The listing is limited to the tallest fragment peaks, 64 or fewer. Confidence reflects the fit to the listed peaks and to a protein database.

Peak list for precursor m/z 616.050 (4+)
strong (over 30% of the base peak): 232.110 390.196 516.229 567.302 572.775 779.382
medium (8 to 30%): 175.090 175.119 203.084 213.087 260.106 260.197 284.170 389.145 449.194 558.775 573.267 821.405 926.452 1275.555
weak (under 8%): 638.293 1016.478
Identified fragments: 284.170 y2, 567.302 y4, 779.382 y6, 390.196 y6++, 926.452 y7, 260.106 b2, 516.229 b9++, 572.775 b10++, 638.293 b11++, 232.110 a2, 213.087 internal PD
ID: C[Carbamidomethyl]VADNSLDRLMLFFPDPWHK
ID confidence: high
Modified residues: carbamidomethylation on C1; Elemental formula: C112H165N29O30S2; Monoisotopic mass: 2460.1719 Da; Cleavages seen: 8 of 19; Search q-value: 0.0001; From protein: tRNA (guanine-N(7)-)-methyltransferase (trmB, Q88CS7); Position in protein: 130-149; Protein's organism: Pseudomonas putida; Order not fixed by the main ion series: C1-V2, A3-R9, L12-F13, P15-D16, P17-W18, H19-K20

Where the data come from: The sample analysed here came from Pseudomonas putida KT2440. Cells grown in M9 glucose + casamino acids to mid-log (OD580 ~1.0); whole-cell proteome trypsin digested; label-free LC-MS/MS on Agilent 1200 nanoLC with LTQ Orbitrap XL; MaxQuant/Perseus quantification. Experimental condition: strain: PaW85 (KT2440 isogenic); material: whole cells; genotype: truA deletion; medium: M9 glucose + casamino acids; time: mid-log phase. The proteins had been digested by trypsin. Analysis was carried out on LTQ Orbitrap XL.